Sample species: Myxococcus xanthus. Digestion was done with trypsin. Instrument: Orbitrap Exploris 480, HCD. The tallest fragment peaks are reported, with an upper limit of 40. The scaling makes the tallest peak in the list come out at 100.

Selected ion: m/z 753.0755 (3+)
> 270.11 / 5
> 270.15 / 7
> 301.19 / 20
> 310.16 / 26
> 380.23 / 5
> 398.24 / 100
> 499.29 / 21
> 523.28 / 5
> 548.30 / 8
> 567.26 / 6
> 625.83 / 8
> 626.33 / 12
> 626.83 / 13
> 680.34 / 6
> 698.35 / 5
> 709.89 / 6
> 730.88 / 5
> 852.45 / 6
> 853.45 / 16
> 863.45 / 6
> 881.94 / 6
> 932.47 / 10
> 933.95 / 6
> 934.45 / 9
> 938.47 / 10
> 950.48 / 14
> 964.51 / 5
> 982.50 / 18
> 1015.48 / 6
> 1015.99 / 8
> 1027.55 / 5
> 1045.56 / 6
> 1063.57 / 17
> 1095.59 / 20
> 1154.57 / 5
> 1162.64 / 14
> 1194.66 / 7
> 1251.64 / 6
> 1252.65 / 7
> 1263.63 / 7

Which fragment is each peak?
301.19 = y3+ +PGK | 398.24 = y4+ +P | 499.29 = y5+ +T | 853.45 = y6+ +K[Biotin] | 982.50 = y7+ +E | 1095.59 = y8+ +L | 548.30 = y8++ | 1194.66 = y9+ +V | 863.45 = b7+ | 950.48 = b8+ +S | 1063.57 = b9+ +I | 1162.64 = b10+ +V | 1027.55 = b16++ | 380.23 = y4-H2O+ | 932.47 = b8-H2O+ | 1045.56 = b9-H2O+ | 523.28 = b9-H2O++ | 698.35 = LEK[Biotin]T internal

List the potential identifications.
{"LLKEDTYSIVLEK[Biotin]TPPGK": "90%"}